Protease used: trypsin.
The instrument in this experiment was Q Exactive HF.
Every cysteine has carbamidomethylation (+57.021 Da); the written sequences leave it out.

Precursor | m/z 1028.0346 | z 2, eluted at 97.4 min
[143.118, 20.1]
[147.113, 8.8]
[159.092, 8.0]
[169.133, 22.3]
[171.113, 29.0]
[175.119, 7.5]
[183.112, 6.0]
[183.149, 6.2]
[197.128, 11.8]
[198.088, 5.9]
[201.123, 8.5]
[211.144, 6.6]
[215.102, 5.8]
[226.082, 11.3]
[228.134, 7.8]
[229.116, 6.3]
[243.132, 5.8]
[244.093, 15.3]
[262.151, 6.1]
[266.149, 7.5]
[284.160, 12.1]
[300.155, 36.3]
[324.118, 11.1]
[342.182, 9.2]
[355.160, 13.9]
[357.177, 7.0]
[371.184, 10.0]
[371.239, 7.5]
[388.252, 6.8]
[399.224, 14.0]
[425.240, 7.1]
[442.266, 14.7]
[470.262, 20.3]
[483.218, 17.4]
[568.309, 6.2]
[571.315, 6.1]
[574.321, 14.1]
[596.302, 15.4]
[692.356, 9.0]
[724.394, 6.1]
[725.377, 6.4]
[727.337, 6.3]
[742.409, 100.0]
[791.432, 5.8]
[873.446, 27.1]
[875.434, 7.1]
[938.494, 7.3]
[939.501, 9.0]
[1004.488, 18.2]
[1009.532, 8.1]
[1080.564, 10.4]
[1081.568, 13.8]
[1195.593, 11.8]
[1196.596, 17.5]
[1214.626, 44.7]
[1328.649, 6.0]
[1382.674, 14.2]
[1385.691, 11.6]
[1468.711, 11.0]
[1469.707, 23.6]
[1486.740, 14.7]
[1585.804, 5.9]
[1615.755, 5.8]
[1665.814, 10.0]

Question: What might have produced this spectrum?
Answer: GLEVAVTGNPIMMPAGEQIK [firm, 99%]

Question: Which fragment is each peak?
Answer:
m/z 143.12: a2+
m/z 147.11: y1+
m/z 171.11: b2+
m/z 183.11: int. VT-H2O
m/z 183.15: int. PI-CO
m/z 201.12: int. VT
m/z 211.14: int. PI
m/z 229.12: int. EV
m/z 243.13: int. LE
m/z 300.16: b3+
m/z 342.18: int. PIM
m/z 355.16: int. PAGE
m/z 388.25: y3+
m/z 399.22: b4+
m/z 442.27: a5+
m/z 470.26: b5+
m/z 483.22: int. PAGEQ
m/z 574.32: y5+
m/z 596.30: int. PAGEQI
m/z 724.39: y7-H2O+
m/z 725.38: y7-NH3+
m/z 742.41: y7+
m/z 873.45: y8+
m/z 938.49: b10+
m/z 1004.49: y9+
m/z 1214.63: y11+
m/z 1385.69: y13+
m/z 1469.71: y14-NH3+
m/z 1486.74: y14+
m/z 1585.80: y15+

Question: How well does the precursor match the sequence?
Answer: A theoretical m/z of 1028.0343 puts the error at +0.3 ppm.

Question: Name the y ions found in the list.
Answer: y1, y3, y5, y7, y8, y9, y11, y13, y14 and y15.